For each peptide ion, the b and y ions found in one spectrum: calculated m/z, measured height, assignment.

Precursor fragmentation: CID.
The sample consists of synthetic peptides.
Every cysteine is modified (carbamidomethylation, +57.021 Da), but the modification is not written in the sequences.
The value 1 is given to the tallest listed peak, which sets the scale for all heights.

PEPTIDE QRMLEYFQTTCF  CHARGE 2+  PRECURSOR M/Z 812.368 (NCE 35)
285.167 : 0.02 b2;
326.117 : 0.16 y2;
411.202 : 0.02 b6^2;
416.207 : 0.02 b3;
427.165 : 0.06 y3;
528.212 : 0.12 y4;
529.292 : 0.08 b4;
599.290 : 0.03 b9^2;
656.271 : 0.33 y5;
658.334 : 0.23 b5;
729.829 : 0.38 b11^2;
748.339 : 0.04 y11^2;
803.339 : 1.00 y6;
821.397 : 0.09 b6;
966.403 : 0.13 y7;
968.466 : 0.19 b7;
1095.445 : 0.05 y8;
1096.524 : 0.21 b8;
1197.572 : 0.11 b9;
1208.529 : 0.01 y9;
1298.620 : 0.22 b10;
1339.570 : 0.02 y10

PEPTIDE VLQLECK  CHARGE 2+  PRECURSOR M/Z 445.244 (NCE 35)
147.113 : 0.01 y1;
213.160 : 0.27 b2;
275.139 : 0.01 y4^2;
307.143 : 0.08 y2;
339.168 : 0.15 y5^2;
341.218 : 0.18 b3;
395.710 : 0.07 y6^2;
436.186 : 0.23 y3;
454.302 : 0.03 b4;
549.270 : 0.41 y4;
583.345 : 0.03 b5;
677.329 : 1.00 y5;
743.376 : 0.03 b6;
790.413 : 0.07 y6

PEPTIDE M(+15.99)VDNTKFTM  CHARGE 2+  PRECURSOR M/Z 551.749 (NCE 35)
247.111 : 0.32 b2;
251.106 : 0.40 y2;
314.162 : 0.02 y5^2;
353.165 : 0.03 b6^2;
362.138 : 0.21 b3;
371.184 : 0.02 y6^2;
398.174 : 0.19 y3;
426.700 : 0.08 b7^2;
476.181 : 0.23 b4;
477.223 : 1.00 b8^2;
526.269 : 0.25 y4;
577.229 : 0.25 b5;
627.317 : 0.17 y5;
705.324 : 0.27 b6;
741.360 : 0.23 y6;
852.392 : 0.66 b7;
856.387 : 0.94 y7;
953.440 : 0.93 b8;
955.455 : 0.05 y8

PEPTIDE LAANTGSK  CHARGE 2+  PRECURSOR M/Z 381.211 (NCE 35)
147.113 : 0.04 y1;
185.128 : 0.33 b2;
196.611 : 0.01 y4^2;
234.145 : 0.02 y2;
256.166 : 0.03 b3;
289.151 : 0.01 y6^2;
291.166 : 0.02 y3;
324.669 : 0.03 y7^2;
370.208 : 0.02 b4;
392.214 : 0.02 y4;
471.256 : 0.03 b5;
506.257 : 0.08 y5;
528.278 : 0.01 b6;
577.294 : 1.00 y6;
615.310 : 0.01 b7;
648.331 : 0.28 y7

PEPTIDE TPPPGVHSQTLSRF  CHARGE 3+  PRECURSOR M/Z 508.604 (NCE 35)
166.086 : 0.01 y1;
199.108 : 0.06 b2;
205.113 : 0.01 y3^2;
296.160 : 0.01 b3;
312.179 : 0.01 y5^2;
322.187 : 0.01 y2;
376.208 : 0.01 y6^2;
387.201 : 0.01 b8^2;
393.213 : 0.01 b4;
409.219 : 0.01 y3;
419.725 : 0.01 y7^2;
450.235 : 0.01 b5;
451.230 : 0.03 b9^2;
488.254 : 0.06 y8^2;
522.303 : 0.01 y4;
537.788 : 0.01 y9^2;
549.303 : 0.01 b6;
558.296 : 0.01 b11^2;
566.299 : 0.01 y10^2;
614.825 : 0.18 y11^2;
623.351 : 0.03 y5;
663.352 : 1.00 y12^2;
686.362 : 0.01 b7;
711.878 : 0.03 y13^2;
751.410 : 0.01 y6;
773.394 : 0.01 b8;
838.442 : 0.01 y7;
901.453 : 0.01 b9;
975.501 : 0.01 y8;
1131.591 : 0.01 y10;
1228.643 : 0.01 y11

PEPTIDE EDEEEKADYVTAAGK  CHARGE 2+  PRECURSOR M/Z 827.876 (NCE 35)
245.077 : 0.01 b2;
275.171 : 0.11 y3;
346.208 : 0.15 y4;
355.198 : 0.01 y7^2;
374.119 : 0.05 b3;
416.172 : 0.01 b7^2;
447.256 : 0.28 y5;
448.230 : 0.04 y9^2;
473.685 : 0.01 b8^2;
503.162 : 0.06 b4;
512.277 : 0.06 y10^2;
546.325 : 0.16 y6;
555.217 : 0.02 b9^2;
576.798 : 0.18 y11^2;
632.205 : 0.22 b5;
641.320 : 0.07 y12^2;
655.275 : 0.03 b11^2;
690.794 : 0.02 b12^2;
705.841 : 0.88 y13^2;
709.388 : 0.46 y7;
726.312 : 0.01 b13^2;
754.823 : 0.03 b14^2;
760.300 : 0.05 b6;
763.354 : 0.32 y14^2;
824.415 : 0.01 y8;
831.337 : 0.02 b7;
895.452 : 1.00 y9;
946.364 : 0.26 b8;
1023.547 : 0.55 y10;
1109.427 : 0.07 b9;
1152.589 : 0.33 y11;
1208.495 : 0.13 b10;
1281.632 : 0.09 y12;
1309.543 : 0.06 b11;
1380.580 : 0.07 b12;
1410.675 : 0.01 y13;
1451.617 : 0.12 b13;
1508.639 : 0.06 b14;
1525.702 : 0.01 y14